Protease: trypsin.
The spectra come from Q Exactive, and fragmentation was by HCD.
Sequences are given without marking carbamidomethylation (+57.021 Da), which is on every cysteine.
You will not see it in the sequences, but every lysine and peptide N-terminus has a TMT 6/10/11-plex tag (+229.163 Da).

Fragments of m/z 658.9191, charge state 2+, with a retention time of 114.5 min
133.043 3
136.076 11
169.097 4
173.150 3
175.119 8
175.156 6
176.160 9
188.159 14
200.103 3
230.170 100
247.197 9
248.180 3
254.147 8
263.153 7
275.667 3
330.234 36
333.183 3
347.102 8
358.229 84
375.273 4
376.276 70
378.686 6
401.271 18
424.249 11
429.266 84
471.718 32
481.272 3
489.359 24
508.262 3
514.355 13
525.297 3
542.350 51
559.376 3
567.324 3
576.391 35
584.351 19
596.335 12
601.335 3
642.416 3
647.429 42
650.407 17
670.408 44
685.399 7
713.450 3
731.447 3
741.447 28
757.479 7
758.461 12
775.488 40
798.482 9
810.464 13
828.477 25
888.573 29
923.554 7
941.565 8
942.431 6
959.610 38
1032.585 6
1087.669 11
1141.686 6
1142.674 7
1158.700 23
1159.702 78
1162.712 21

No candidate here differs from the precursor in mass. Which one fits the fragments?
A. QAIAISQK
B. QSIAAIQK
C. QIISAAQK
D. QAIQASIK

Candidate D.

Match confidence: confident, 99%
Annotated peaks: {"376.276": "y1", "489.359": "y2", "576.391": "y3", "647.429": "y4", "775.488": "y5", "888.573": "y6", "959.610": "y7", "358.229": "b1", "429.266": "b2", "542.350": "b3", "670.408": "b4", "741.447": "b5", "828.477": "b6", "941.565": "b7", "757.479": "y5-H2O", "758.461": "y5-NH3", "810.464": "b6-H2O", "923.554": "b7-H2O", "330.234": "a1", "401.271": "a2", "514.355": "a3", "642.416": "a4", "713.450": "a5", "650.407": "precursor-NH3²⁺", "200.103": "int. QA", "230.170": "tag ion"}
Likely co-fragmented peptide: GHTACADAYLTPAIQR [z=3] - y1 175.119, b2 424.249, b3 525.297, y5 584.351, b4 596.335, y6 685.399, y7 798.482, b7 942.431, y9 1032.585